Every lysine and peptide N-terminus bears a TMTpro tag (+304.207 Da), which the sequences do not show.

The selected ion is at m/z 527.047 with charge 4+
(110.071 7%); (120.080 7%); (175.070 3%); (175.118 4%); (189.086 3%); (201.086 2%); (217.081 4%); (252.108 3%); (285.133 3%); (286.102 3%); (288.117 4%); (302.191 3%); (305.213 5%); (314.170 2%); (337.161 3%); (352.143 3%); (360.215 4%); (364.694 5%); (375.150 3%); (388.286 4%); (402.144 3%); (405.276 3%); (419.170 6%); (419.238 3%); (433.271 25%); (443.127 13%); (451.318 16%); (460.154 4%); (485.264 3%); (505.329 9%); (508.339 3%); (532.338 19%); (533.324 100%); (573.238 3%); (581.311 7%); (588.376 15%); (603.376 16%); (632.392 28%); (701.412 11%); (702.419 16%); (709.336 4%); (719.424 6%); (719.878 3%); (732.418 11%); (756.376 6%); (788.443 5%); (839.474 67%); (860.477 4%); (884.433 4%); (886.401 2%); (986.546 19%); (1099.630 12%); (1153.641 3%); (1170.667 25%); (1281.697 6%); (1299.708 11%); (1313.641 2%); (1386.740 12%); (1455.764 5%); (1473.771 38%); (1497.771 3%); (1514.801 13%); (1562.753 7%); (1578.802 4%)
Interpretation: DLVSSEALFHNHK (99%)
Mods: only the fixed ones | Chemical formula: C82[13C]14H151N21[15N]4O27 | Monoisotopic mass: 2104.1562 Da | Matched intensity: 70% | Bond coverage: 11 of 12 | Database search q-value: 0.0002 | Precursor neutral mass: 2104.159 Da
Annotation: 110.07: imm(H), 120.08: imm(F), 175.07: internal-SS, 189.09: internal-SE-CO, 201.09: internal-EA, 217.08: internal-SE, 252.11: internal-HN, 285.13: internal-FH, 288.12: internal-SEA, 305.21: cleaved tag, 314.17: internal-EAL, 375.15: internal-SSEA, 451.32: y1, 485.26: y5-NH3 2+, 505.33: a2, 533.32: b2, 588.38: y2, 632.39: b3, 701.41: b4-H2O, 702.42: y3, 719.42: b4, 788.44: b5-H2O, 839.47: y4, 986.55: y5, 1099.63: y6, 1153.64: y7-NH3, 1170.67: y7, 1281.70: y8-H2O, 1299.71: y8, 1386.74: y9, 1455.76: y10-H2O, 1473.77: y10

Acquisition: This sample is of Mus musculus origin. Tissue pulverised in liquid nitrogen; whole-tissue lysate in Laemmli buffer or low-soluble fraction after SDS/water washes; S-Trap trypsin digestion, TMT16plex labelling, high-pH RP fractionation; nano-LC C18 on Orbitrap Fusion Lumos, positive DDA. Cleaved with trypsin. Spectra from Orbitrap Fusion Lumos.